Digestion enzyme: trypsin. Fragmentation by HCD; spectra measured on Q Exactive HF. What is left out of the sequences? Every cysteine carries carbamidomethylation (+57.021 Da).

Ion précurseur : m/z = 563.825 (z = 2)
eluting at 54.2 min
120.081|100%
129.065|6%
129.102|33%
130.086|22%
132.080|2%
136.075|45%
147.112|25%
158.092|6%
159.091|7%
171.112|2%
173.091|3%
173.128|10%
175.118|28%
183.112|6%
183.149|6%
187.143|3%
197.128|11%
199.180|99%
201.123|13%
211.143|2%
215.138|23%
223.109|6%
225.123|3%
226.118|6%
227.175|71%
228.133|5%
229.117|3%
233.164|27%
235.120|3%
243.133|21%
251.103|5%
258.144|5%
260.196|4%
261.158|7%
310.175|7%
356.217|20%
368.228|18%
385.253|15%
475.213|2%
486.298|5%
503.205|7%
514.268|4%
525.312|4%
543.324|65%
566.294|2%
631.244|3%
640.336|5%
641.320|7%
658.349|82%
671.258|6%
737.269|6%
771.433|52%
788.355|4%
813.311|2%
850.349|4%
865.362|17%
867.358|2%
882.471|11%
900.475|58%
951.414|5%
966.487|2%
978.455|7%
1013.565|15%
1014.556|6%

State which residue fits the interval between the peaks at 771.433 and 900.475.
The spacing of 129.042 matches glutamate (E), whose residue mass is 129.043.

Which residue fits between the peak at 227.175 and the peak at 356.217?
A residue mass of 129.043, that of glutamate (E), matches the observed gap of 129.042.

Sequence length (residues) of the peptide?
Its length is 10 residues.

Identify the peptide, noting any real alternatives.
ILEIN[+0.9840]GTPIR (confidence 0.99)

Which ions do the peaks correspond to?
175.118 [y1 +R] | 385.253 [y3 +PI] | 486.298 [y4 +T] | 543.324 [y5 +G] | 658.349 [y6 +N[+0.9840]] | 771.433 [y7 +I] | 900.475 [y8 +E] | 1013.565 [y9 +L] | 227.175 [b2 +IL] | 356.217 [b3 +E] | 158.092 [y1-NH3] | 368.228 [y3-NH3] | 525.312 [y5-H2O] | 640.336 [y6-H2O] | 641.320 [y6-NH3] | 882.471 [y8-H2O] | 199.180 [a2] | 183.149 [internal PI-CO] | 201.123 [internal IN[+0.9840]-CO] | 211.143 [internal PI] | 215.138 [internal LE-CO] | 225.123 [internal LE-H2O] | 229.117 [internal IN[+0.9840]] | 243.133 [internal LE]

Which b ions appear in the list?
b2 and b3.

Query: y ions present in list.
y1, y3, y4, y5, y6, y7, y8 and y9.

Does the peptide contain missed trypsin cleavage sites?
No missed sites.